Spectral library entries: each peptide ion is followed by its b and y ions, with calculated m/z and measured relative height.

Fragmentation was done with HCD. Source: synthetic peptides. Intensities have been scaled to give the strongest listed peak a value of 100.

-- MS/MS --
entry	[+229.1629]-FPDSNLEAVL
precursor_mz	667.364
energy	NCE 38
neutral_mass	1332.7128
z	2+
ProductMz | I(rel) | Annotation
790.393 | 100 | b5
377.239 | 24 | b1
589.318 | 23 | b3
903.477 | 19 | b6
1032.520 | 19 | b7
1103.557 | 14 | b8
676.350 | 13 | b4
231.170 | 10 | y2
132.102 | 4 | y1

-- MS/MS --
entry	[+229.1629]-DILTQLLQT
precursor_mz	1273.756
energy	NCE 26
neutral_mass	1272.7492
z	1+
ProductMz | I(rel) | Annotation
1026.640 | 100 | b7
913.556 | 92 | b6
1154.698 | 76 | b8
800.472 | 50 | b5
571.365 | 22 | b3
672.413 | 22 | b4
458.281 | 10 | b2
345.197 | 5 | b1

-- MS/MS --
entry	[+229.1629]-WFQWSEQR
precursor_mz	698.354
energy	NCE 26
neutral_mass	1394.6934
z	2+
ProductMz | I(rel) | Annotation
303.178 | 100 | y2
1093.530 | 57 | b6
980.458 | 36 | y7
416.250 | 34 | b1
175.119 | 33 | y1
691.377 | 32 | b3
877.456 | 22 | b4
563.318 | 18 | b2
964.488 | 16 | b5
1221.589 | 15 | b7
833.390 | 14 | y6
705.331 | 12 | y5
519.252 | 7 | y4
432.220 | 2 | y3

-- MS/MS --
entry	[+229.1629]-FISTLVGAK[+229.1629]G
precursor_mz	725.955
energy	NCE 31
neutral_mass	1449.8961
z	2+
ProductMz | I(rel) | Annotation
561.356 | 100 | y4
377.239 | 81 | b1
688.439 | 79 | b9^2
961.588 | 74 | y8
490.323 | 64 | b2
660.424 | 60 | y5
890.555 | 56 | b6
791.486 | 54 | b5
1074.672 | 42 | y9
678.402 | 33 | b4
577.355 | 29 | b3
773.508 | 29 | y6
433.297 | 26 | y2
874.556 | 23 | y7
504.334 | 16 | y3
947.576 | 12 | b7
1018.613 | 8 | b8

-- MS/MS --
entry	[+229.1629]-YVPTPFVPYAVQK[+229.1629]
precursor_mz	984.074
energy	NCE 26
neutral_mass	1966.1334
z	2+
ProductMz | I(rel) | Annotation
492.302 | 100 | b2
1475.846 | 61 | y11
934.556 | 47 | y6
393.234 | 28 | b1
1033.592 | 25 | b7
690.402 | 19 | b4
1277.745 | 18 | y9
504.334 | 9 | y2
376.276 | 8 | y1
787.961 | 7 | y12^2
603.403 | 5 | y3
738.427 | 5 | y11^2
1574.914 | 5 | y12
639.376 | 4 | y9^2
674.440 | 4 | y4
1463.814 | 3 | b11
1364.745 | 2 | b10
1378.793 | 2 | y10
1591.872 | 2 | b12
467.782 | 1 | y6^2
589.355 | 1 | b3
1293.708 | 1 | b9

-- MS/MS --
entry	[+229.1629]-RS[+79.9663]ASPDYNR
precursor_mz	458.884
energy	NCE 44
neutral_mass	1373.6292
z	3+
ProductMz | I(rel) | Annotation
452.225 | 100 | y3
175.119 | 73 | y1
193.639 | 61 | b1^2
664.305 | 46 | y5
567.252 | 45 | y4
277.138 | 29 | b2^2
332.656 | 13 | y5^2
289.162 | 12 | y2
462.213 | 10 | b6^2
356.173 | 5 | b4^2
751.337 | 4 | y6
822.374 | 4 | y7

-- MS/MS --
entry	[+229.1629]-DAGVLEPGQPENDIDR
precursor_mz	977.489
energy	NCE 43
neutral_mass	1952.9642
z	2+
ProductMz | I(rel) | Annotation
473.256 | 100 | b3
175.119 | 88 | y1
572.324 | 78 | b4
345.197 | 68 | b1
403.230 | 51 | y3
685.408 | 38 | b5
814.451 | 31 | b6
416.234 | 29 | b2
1140.528 | 29 | y10
632.300 | 15 | y5
858.395 | 13 | y7
290.146 | 8 | y2
518.257 | 7 | y4
968.525 | 4 | b8
1043.475 | 3 | y9
1382.655 | 3 | y12
1609.782 | 3 | y15
911.504 | 2 | b7
1096.584 | 2 | b9
1269.571 | 2 | y11
761.342 | 1 | y6

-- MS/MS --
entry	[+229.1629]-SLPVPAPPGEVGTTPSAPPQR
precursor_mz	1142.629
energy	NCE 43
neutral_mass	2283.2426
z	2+
ProductMz | I(rel) | Annotation
430.286 | 100 | b2
317.202 | 99 | b1
626.407 | 36 | b4
497.283 | 32 | y4
527.339 | 26 | b3
752.405 | 23 | y7
745.884 | 13 | y15^2
1490.760 | 11 | y15
1110.590 | 10 | y11
1393.707 | 10 | y14
1658.850 | 10 | y17
175.119 | 9 | y1
794.497 | 9 | b6
1011.522 | 9 | y10
853.453 | 8 | y8
568.320 | 6 | y5
1296.654 | 4 | y13
400.230 | 3 | y3
655.352 | 3 | y6
697.357 | 3 | y14^2